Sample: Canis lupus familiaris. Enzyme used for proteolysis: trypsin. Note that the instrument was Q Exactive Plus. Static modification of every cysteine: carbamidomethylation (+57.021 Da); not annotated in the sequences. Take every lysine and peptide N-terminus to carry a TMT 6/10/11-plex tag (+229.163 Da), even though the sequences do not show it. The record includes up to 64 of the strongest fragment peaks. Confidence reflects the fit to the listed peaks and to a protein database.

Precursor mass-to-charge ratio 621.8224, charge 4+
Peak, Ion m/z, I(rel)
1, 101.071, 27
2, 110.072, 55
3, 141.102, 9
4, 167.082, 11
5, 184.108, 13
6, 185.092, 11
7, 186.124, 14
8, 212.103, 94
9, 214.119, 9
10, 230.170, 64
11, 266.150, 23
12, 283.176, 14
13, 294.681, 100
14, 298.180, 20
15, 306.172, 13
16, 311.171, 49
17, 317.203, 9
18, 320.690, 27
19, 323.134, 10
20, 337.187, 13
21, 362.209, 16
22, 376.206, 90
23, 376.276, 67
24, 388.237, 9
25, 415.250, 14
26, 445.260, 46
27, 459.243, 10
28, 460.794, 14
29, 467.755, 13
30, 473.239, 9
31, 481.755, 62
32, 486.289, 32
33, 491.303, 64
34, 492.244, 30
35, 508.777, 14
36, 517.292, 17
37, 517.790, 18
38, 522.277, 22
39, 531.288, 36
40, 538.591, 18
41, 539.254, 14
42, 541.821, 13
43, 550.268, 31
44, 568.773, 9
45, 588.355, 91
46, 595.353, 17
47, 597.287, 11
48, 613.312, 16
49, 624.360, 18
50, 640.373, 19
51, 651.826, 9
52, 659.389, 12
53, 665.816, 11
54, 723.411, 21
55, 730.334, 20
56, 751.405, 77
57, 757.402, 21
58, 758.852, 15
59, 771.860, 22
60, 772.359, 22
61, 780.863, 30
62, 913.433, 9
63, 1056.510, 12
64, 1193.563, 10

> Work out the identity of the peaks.
y1+	376.276
y2+	491.303
y3+	588.355
y3++	294.681
y4+	659.389
b1+	317.203
b2+	445.260
b5+	757.402
b8+	1056.510
b9+	1193.563
b9++	597.287
b10++	665.816
b11++	730.334
b12++	780.863
b15++	913.433
b12-H2O++	771.860
b12-NH3++	772.359
PPA internal	266.150
PPAA internal	337.187
immonium Q	101.071
immonium H	110.072
tag ion	230.170

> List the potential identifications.
SQPSQPSDHHETPPAAPDK, probability 0.90

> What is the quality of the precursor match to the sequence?
That is an error of +6.4 ppm, since the calculated m/z is 621.8184.

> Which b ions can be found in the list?
b1, b2, b5, b8, b9, b10, b11, b12 and b15.

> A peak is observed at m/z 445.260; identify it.
The m/z 445.260 peak is b2+, meaning the first 2 residues (SQ), charge 1+.

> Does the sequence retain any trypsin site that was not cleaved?
Zero missed sites.